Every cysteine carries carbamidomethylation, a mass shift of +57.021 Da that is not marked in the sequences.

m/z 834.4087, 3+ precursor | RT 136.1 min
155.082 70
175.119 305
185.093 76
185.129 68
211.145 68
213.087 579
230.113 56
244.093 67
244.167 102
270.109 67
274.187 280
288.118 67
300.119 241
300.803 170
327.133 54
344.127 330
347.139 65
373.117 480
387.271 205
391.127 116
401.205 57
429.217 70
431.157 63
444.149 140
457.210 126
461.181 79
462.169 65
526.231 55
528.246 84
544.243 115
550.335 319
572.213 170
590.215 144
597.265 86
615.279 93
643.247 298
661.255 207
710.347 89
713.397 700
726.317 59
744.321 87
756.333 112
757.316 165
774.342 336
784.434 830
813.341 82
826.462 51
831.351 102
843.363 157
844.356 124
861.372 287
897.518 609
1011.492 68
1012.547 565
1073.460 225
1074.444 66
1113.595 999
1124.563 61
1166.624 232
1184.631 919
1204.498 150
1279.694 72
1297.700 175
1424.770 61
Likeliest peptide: ENM(+15.99)AQALSPDMLATDLAYYLVR (prob. 99%)
Chemical formula: C109H173N27O36S2
Monoisotopic mass: 2500.1978 Da
Backbone bonds with an ion: 18 of 21
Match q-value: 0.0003
Protein: Argininosuccinate lyase (Asl, P20673)
Protein's organism: Rattus norvegicus
Ion assignments:
ion	m/z
y1	175.119
SP internal	185.093
AL internal	185.129
PD internal	213.087
b2	244.093
ATD-H2O internal	270.109
y2	274.187
ATD internal	288.118
SPD internal	300.119
YY internal	327.133
PDM internal	344.127
M(+15.99)AQ internal	347.139
b3-H2O	373.117
y3	387.271
b3	391.127
LATD internal	401.205
SPDM internal	431.157
PDML internal	457.210
NM(+15.99)AQ internal	461.181
b4	462.169
PDMLA internal	528.246
y4	550.335
b5-H2O	572.213
b6-CH4SO	597.265
b6-H2O	643.247
b6	661.255
b7-CH4SO	710.347
y5	713.397
b7-H2O	756.333
b7-NH3	757.316
b7	774.342
y6	784.434
b8-H2O	843.363
b8-NH3	844.356
b8	861.372
y7	897.518
y8	1012.547
b10	1073.460
y9	1113.595
y10-H2O	1166.624
y10	1184.631
b11	1204.498
y11-H2O	1279.694

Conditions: The sample comes from Rattus norvegicus. Conditions of this sample: strain: Sprague-Dawley; material: liver; treatment: none (standard diet alone); dose: 0 mg/kg body weight; medium: standard diet; time: 12 weeks. The digest was prepared with trypsin. Acquired on Q Exactive with HCD.